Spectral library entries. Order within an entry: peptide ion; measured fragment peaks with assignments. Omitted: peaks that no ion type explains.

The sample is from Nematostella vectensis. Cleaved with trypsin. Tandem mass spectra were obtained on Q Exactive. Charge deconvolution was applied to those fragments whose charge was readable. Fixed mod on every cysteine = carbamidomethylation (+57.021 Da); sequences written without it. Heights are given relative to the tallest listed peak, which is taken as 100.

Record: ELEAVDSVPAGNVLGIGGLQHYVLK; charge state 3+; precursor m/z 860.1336
ion 197.129: 7 = internal VP
ion 201.087: 8 = internal EA
ion 215.139: 11 = a2
ion 225.123: 8 = b2-H2O
ion 243.133: 7 = b2
ion 260.197: 3 = y2
ion 327.203: 3 = internal NVL
ion 340.161: 5 = internal PAGN
ion 354.164: 15 = b3-H2O
ion 372.176: 8 = b3
ion 425.203: 12 = b4-H2O
ion 439.230: 7 = internal PAGNV
ion 443.213: 5 = b4
ion 957.553: 3 = y8
ion 1014.574: 19 = y9
ion 1019.066: 7 = y20 2+
ion 1184.680: 22 = y11
ion 1297.769: 15 = y12
ion 1567.889: 6 = y15
ion 1735.983: 100 = y17
ion 1835.052: 7 = y18
ion 1922.085: 5 = y19
ion 2136.188: 6 = y21
ion 2207.221: 4 = y22
P(correct): 0.99

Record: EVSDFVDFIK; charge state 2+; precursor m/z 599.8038
ion 84.045: 11 = imm. E-H2O
ion 84.081: 12 = imm. K-NH3
ion 86.097: 34 = imm. L/I
ion 102.055: 10 = a1
ion 120.081: 50 = imm. F
ion 129.102: 16 = y1-H2O
ion 130.086: 13 = y1-NH3
ion 147.113: 27 = y1
ion 175.072: 8 = internal SD-CO
ion 201.123: 100 = a2
ion 203.066: 17 = internal SD
ion 211.108: 26 = b2-H2O
ion 219.149: 5 = internal FV-CO
ion 229.118: 16 = b2
ion 235.106: 5 = internal DF-CO
ion 247.144: 3 = internal FV
ion 260.196: 12 = y2
ion 263.103: 9 = internal DF
ion 298.139: 11 = b3-H2O
ion 350.134: 9 = internal SDF
ion 362.171: 14 = internal DFV
ion 407.265: 18 = y3
ion 413.167: 20 = b4-H2O
ion 509.242: 4 = internal FVDF
ion 522.293: 33 = y4
ion 560.236: 5 = b5-H2O
ion 621.361: 29 = y5
ion 768.428: 38 = y6
ion 883.456: 17 = y7
ion 970.487: 51 = y8
P(correct): 0.99

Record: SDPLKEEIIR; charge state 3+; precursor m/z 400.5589
ion 84.045: 9 = imm. E-H2O
ion 84.081: 20 = imm. K-NH3
ion 86.097: 100 = imm. L/I
ion 88.040: 7 = imm. D
ion 102.055: 8 = imm. E
ion 175.071: 16 = a2
ion 175.119: 11 = y1
ion 203.066: 11 = b2
ion 288.203: 8 = y2
ion 597.324: 8 = internal PLKEE
ion 659.372: 19 = y5
ion 787.466: 36 = y6
ion 900.553: 17 = y7
ion 997.604: 57 = y8
P(correct): 0.99